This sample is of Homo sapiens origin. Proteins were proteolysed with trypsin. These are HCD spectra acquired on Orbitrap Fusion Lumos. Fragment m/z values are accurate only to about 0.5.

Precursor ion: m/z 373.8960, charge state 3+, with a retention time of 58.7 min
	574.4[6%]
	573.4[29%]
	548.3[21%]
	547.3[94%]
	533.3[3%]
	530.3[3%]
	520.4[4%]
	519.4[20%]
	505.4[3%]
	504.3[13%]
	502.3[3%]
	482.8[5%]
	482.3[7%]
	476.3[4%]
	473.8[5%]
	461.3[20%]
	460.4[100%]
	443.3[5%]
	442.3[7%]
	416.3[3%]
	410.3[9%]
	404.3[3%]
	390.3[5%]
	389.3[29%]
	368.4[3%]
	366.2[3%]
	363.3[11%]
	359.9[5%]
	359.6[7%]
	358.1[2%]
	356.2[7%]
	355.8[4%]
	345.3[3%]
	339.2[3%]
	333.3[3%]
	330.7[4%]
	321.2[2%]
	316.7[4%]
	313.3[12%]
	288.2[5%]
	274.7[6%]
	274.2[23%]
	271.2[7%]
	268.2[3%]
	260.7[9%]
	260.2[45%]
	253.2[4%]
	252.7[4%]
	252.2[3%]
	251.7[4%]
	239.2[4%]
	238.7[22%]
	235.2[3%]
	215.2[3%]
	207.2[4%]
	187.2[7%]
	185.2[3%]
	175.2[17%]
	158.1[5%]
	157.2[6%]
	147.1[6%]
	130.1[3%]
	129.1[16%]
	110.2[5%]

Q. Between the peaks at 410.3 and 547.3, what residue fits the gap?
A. They sit 137.0 apart, and that matches histidine (H) (residue mass 137.1).

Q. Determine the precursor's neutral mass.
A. The expression (m/z − 1.00728) × 3 evaluates to 1118.666 Da.

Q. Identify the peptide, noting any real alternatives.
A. [Carbamyl]-IRPHIATLR (0.85)

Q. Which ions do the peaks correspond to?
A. 175.2 (y1), 288.2 (y2), 389.3 (y3), 460.4 (y4), 573.4 (y5), 313.3 (b2), 410.3 (b3), 547.3 (b4), 274.2 (b4 2+), 129.1 (a1), 110.2 (imm. H), 390.3 (y3 iso1), 461.3 (y4 iso1), 548.3 (b4 iso1), 574.4 (y5 iso1)

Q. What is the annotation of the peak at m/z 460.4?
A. You are looking at y4 at m/z 460.4, which corresponds to the last 4 residues (ATLR), charge 1+.

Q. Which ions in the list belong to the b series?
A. b2, b3 and b4.

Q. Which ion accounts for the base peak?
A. The signal at m/z 460.4 is annotated y4: the last 4 residues (ATLR), charge 1+.